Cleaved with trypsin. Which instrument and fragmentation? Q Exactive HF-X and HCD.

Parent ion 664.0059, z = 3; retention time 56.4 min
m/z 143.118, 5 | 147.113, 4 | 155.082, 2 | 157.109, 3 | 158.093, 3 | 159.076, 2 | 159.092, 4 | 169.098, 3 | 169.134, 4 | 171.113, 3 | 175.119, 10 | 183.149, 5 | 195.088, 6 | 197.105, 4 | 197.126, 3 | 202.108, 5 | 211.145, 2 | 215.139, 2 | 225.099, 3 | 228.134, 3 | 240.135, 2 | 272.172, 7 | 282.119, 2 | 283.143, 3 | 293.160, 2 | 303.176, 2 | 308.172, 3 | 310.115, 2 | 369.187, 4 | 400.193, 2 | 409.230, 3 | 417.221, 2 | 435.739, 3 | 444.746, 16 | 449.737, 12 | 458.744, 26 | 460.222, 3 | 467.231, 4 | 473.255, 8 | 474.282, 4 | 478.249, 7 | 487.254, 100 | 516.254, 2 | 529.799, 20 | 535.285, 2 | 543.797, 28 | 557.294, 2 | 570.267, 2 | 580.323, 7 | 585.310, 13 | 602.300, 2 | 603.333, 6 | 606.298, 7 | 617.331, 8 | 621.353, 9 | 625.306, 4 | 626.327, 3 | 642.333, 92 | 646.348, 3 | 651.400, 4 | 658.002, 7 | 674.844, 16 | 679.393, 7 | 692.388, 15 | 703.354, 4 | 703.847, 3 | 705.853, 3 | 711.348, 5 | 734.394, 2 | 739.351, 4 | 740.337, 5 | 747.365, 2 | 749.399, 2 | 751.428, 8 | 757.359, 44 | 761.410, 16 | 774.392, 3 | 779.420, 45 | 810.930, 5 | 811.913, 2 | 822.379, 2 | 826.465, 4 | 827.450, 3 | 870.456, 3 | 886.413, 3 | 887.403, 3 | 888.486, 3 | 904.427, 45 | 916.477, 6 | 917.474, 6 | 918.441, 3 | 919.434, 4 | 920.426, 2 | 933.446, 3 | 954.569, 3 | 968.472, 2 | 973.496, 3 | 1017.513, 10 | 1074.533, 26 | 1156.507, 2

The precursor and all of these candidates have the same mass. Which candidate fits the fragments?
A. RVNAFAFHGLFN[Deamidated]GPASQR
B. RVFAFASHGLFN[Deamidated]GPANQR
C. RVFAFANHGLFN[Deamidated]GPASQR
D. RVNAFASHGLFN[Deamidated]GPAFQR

Option B: RVFAFASHGLFN[Deamidated]GPANQR.

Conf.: 99%
Explained peaks: 143.118 internal GL-28, 155.082 internal GP, 157.109 y1-18, 158.093 y1-17, 159.076 internal AS, 169.098 internal PA, 171.113 internal GL, 175.119 y1, 195.088 internal HG, 197.105 internal SH-28, 225.099 internal SH, 282.119 internal SHG, 283.143 internal PAN, 293.160 y5^2, 303.176 y2, 308.172 internal HGL, 400.193 y3-17, 417.221 y3, 449.737 b8-18^2, 458.744 b8^2, 474.282 b4, 478.249 b9-18^2, 487.254 b9^2, 535.285 b10-17^2, 543.797 b10^2, 585.310 y5, 606.298 y11^2, 617.331 b11^2, 621.353 b5, 625.306 y6-17, 642.333 y6, 658.002 precursor-18^3, 674.844 b12^2, 692.388 b6, 703.354 b13^2, 740.337 y7-17, 751.428 a7, 757.359 y7, 761.410 b7-18, 779.420 b7, 887.403 y8-17, 888.486 a8, 904.427 y8, 916.477 b8, 917.474 b8+i, 973.496 b9, 1017.513 y9, 1074.533 y10